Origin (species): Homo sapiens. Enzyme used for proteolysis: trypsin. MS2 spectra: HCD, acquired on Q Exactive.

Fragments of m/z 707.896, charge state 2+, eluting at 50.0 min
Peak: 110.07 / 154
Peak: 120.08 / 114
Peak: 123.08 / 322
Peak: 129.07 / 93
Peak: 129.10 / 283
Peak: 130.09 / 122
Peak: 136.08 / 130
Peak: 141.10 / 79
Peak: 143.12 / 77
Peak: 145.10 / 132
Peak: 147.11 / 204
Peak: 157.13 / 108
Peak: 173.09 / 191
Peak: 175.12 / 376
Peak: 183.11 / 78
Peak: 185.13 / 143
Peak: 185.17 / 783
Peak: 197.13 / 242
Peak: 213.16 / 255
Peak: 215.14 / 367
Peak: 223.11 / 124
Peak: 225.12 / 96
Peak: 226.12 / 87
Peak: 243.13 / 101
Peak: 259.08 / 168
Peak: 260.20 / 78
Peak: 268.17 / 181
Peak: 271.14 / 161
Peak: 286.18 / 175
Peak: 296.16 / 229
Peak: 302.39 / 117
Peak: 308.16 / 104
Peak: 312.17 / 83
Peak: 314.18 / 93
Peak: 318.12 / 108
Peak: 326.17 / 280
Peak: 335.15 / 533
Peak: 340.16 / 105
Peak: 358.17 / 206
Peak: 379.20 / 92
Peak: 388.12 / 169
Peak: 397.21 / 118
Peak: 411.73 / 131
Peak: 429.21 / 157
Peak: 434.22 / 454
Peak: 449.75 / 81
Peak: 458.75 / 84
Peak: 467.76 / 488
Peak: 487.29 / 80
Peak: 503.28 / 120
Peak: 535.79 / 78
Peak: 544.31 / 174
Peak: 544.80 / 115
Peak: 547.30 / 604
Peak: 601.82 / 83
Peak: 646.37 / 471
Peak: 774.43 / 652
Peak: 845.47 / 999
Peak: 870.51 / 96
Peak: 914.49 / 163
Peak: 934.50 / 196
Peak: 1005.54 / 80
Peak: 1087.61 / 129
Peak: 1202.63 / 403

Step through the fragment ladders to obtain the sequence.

The precursor m/z of 707.896 at charge 2+ translates to a neutral mass of 1413.777 Da.

y ions, from the C-terminus, starting at water plus a proton (19.018):
y1 175.12: +156.10 = R
y2 335.15: +160.03 = C(+57.02)
y3 434.22: +99.07 = V
y4 547.30: +113.08 = L/I
y5 646.37: +99.07 = V
y6 774.43: +128.06 = Q
y7 845.47: +71.04 = A
y 1087.61: +242.14 = a gap, perhaps E + L/I, or K + N
y 1202.63: +115.02 = D
What is left from the last y ion to MH+: 212.15 = a gap, perhaps L/I + V

These steps get as far as {212.15}D{242.14}AQVLVC(cam)R, leaving the gaps open. Any L could be I.

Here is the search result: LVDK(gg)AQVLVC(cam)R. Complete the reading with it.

Gap 212.15 -> LV (212.152)
Gap 242.14 -> K(gg) (242.138)
Whole peptide: calculated 1413.776 Da, measured 1413.777.

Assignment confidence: 99%
Matched peaks: y1 175.12 | a2 185.17 | b2 213.16 | K(gg)A internal 314.18 | y2-NH3 318.12 | y2 335.15 | DK(gg) internal 358.17 | DK(gg)A internal 429.21 | y3 434.22 | y8-NH3++ 535.79 | y8++ 544.31 | y4 547.30 | y9++ 601.82 | y5 646.37 | y6 774.43 | y7 845.47 | y8 1087.61 | y9 1202.63